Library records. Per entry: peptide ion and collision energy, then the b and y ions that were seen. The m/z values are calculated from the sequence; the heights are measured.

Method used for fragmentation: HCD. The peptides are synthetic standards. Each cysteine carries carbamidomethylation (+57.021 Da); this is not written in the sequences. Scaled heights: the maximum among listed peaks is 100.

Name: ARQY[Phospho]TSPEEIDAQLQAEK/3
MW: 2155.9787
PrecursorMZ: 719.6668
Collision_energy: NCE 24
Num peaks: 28
147.113 11 y1
276.155 9 y2
347.193 26 y3
442.687 3 b7²⁺
475.251 21 y4
507.208 18 b8²⁺
508.275 10 y9²⁺
571.729 78 b9²⁺
588.335 28 y5
628.271 20 b10²⁺
685.844 41 y12²⁺
700.281 12 b5
716.394 29 y6
721.303 11 b12²⁺
729.360 3 y13²⁺
785.333 15 b13²⁺
787.313 57 b6
787.431 33 y7
841.875 11 b14²⁺
902.458 100 y8
905.904 3 b15²⁺
941.423 6 b16²⁺
1005.944 3 b17²⁺
1013.409 28 b8
1015.542 27 y9
1142.451 55 b9
1255.535 9 b10
1273.627 2 y11

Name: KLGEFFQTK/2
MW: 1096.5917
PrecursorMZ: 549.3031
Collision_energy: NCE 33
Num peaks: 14
147.113 25 y1
242.186 10 b2
248.160 27 y2
376.219 15 y3
428.250 3 b4
523.287 22 y4
575.319 10 b5
670.356 22 y5
722.387 13 b6
799.398 6 y6
850.446 9 b7
856.420 100 y7
951.493 7 b8
969.504 60 y8

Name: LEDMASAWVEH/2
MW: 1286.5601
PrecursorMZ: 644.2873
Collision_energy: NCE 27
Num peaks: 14
156.077 100 y1
243.134 62 b2
285.119 22 y2
358.161 64 b3
384.188 24 y3
489.201 4 b4
560.238 9 b5
570.267 21 y4
641.304 18 y5
728.336 55 y6
799.373 51 y7
930.414 21 y8
1045.441 81 y9
1174.483 12 y10

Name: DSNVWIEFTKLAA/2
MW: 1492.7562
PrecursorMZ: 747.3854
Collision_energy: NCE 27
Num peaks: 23
161.092 32 y2
203.066 7 b2
274.176 9 y3
317.109 75 b3
402.271 20 y4
416.178 100 b4
503.319 17 y5
539.800 3 y9²⁺
602.257 46 b5
610.801 8 b10²⁺
650.387 20 y6
667.343 7 b11²⁺
702.862 6 b12²⁺
715.341 29 b6
779.430 44 y7
844.384 11 b7
892.514 44 y8
991.452 8 b8
1078.593 67 y9
1092.500 14 b9
1177.662 5 y10
1220.595 6 b10
1333.679 13 b11

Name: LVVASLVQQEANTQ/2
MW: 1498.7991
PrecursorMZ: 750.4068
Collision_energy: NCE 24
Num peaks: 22
147.076 100 y1
213.160 44 b2
248.124 55 y2
312.228 27 b3
362.167 11 y3
383.265 18 b4
433.204 10 y4
470.297 15 b5
562.247 12 y5
583.381 34 b6
682.450 32 b7
690.305 17 y6
810.508 14 b8
818.364 23 y7
917.432 11 y8
938.567 15 b9
1067.609 15 b10
1117.548 8 y10
1138.647 13 b11
1188.585 6 y11
1252.690 10 b12
1353.737 21 b13

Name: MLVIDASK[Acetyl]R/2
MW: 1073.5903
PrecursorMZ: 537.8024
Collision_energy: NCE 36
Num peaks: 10
175.119 16 y1
245.132 99 b2
344.200 19 b3
345.224 3 y2
432.257 11 y3
503.294 69 y4
618.321 93 y5
731.405 100 y6
830.473 85 y7
943.557 11 y8

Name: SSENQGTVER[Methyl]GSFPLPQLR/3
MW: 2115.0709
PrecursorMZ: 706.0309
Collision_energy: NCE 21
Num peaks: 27
175.071 9 b2
304.114 5 b3
362.229 30 y6²⁺
418.157 9 b4
513.314 13 y4
546.215 21 b5
551.760 5 b10²⁺
580.271 1 b11²⁺
592.849 10 y10²⁺
603.237 1 b6
623.787 10 b12²⁺
626.398 2 y5
657.370 18 y11²⁺
697.321 54 b13²⁺
704.285 1 b7
723.451 78 y6
745.847 3 b14²⁺
757.428 15 y13²⁺
785.939 100 y14²⁺
802.389 8 b15²⁺
803.353 3 b8
849.968 27 y15²⁺
906.989 37 y16²⁺
971.511 19 y17²⁺
1014.573 5 y9
1246.566 7 b12
1393.634 6 b13

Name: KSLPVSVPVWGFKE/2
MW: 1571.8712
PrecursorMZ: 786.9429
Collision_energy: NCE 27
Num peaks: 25
148.060 8 y1
216.134 12 b2
276.155 39 y2
329.218 62 b3
423.224 9 y3
480.245 23 y4
525.340 12 b5
575.835 6 b11²⁺
612.372 6 b6
622.837 25 y11²⁺
666.325 32 y5
679.379 24 y12²⁺
711.440 58 b7
808.493 3 b8
862.446 100 y7
907.561 16 b9
961.514 12 y8
1048.546 29 y9
1093.641 16 b10
1147.615 9 y10
1150.662 12 b11
1244.667 97 y11
1297.730 23 b12
1357.751 6 y12
1444.783 11 y13

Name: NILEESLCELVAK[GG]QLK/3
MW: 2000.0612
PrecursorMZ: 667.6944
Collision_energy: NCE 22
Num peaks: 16
147.113 1 y1
228.134 24 b2
341.218 6 b3
388.255 2 y3
400.753 1 y6²⁺
470.261 2 b4
601.832 1 y9²⁺
630.393 2 y4
658.374 1 y10²⁺
701.430 5 y5
701.890 3 y11²⁺
766.411 9 y12²⁺
800.499 3 y6
830.932 27 y13²⁺
887.474 100 y14²⁺
1202.656 1 y9

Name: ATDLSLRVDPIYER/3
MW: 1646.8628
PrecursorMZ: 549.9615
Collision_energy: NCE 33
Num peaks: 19
173.092 18 b2
175.119 18 y1
288.119 10 b3
304.162 1 y2
339.184 4 y5²⁺
467.225 9 y3
486.261 1 b9²⁺
524.283 3 y8²⁺
580.309 3 y4
580.825 12 y9²⁺
624.341 52 y10²⁺
677.362 57 y5
680.883 52 y11²⁺
737.383 5 b13²⁺
738.396 100 y12²⁺
788.920 18 y13²⁺
792.389 2 y6
891.457 3 y7
971.516 3 b9

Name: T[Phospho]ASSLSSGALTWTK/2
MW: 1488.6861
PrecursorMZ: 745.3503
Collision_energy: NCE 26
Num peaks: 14
147.113 13 y1
248.160 16 y2
253.058 13 b2
340.090 7 b3
434.240 15 y3
535.287 22 y4
648.372 9 y5
719.409 5 y6
776.430 16 y7
863.462 35 y8
950.494 100 y9
1063.578 20 y10
1150.610 35 y11
1237.642 13 y12

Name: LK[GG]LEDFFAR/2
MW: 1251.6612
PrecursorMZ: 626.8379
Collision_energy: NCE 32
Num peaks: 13
175.119 6 y1
246.156 3 y2
356.229 13 b2
393.224 3 y3
469.313 5 b3
540.293 16 y4
570.296 17 y8²⁺
655.320 13 y5
713.383 1 b5
784.362 35 y6
860.451 1 b6
897.446 100 y7
1139.584 7 y8